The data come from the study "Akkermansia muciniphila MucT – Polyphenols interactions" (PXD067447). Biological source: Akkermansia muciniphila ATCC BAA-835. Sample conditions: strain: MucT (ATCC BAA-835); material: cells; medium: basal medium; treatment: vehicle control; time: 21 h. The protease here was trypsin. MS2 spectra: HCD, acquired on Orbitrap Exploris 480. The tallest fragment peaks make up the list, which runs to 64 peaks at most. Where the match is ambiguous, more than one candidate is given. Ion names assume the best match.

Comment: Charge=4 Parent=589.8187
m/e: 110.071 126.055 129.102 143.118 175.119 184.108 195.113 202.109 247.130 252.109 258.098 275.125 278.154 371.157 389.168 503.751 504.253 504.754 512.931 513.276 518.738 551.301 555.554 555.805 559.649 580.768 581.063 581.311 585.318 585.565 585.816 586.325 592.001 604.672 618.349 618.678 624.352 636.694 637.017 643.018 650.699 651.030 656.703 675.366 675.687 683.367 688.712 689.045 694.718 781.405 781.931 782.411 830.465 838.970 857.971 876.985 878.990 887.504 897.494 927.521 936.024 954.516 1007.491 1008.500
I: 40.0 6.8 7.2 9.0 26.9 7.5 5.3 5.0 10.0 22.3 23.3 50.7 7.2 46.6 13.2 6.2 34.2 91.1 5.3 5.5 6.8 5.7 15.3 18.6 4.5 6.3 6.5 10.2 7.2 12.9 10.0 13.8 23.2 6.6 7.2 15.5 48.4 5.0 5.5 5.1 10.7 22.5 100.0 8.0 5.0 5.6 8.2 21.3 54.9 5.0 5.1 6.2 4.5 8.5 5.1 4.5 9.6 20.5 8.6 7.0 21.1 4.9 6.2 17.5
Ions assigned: 110.07 is imm. H | 175.12 is y1 | 195.11 is internal PP | 247.13 is a2 | 252.11 is internal HN | 275.13 is b2 | 371.16 is b3-H2O | 389.17 is b3 | 555.55 is y18++++ | 555.81 is y18++++ isotope | 559.65 is y13+++ | 585.32 is parent-H2O++++ | 585.57 is parent-NH3++++ | 585.82 is parent-NH3++++ isotope | 592.00 is y14+++ | 624.35 is y15+++ | 656.70 is y16+++ | 694.72 is y17+++ | 781.93 is y12-NH3++ | 830.47 is y13-NH3++ | 838.97 is y13++ | 878.99 is y14-NH3++ | 887.50 is y14++ | 936.02 is y15++
Proposed peptide: HHNPPPPPPRPPHRPQWRR
Reliability: 0.90
Mods: none; Calculated monoisotopic mass: 2355.2474 Da; Cleavages seen: 7 of 18; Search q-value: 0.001; Neutral mass: 2355.246 Da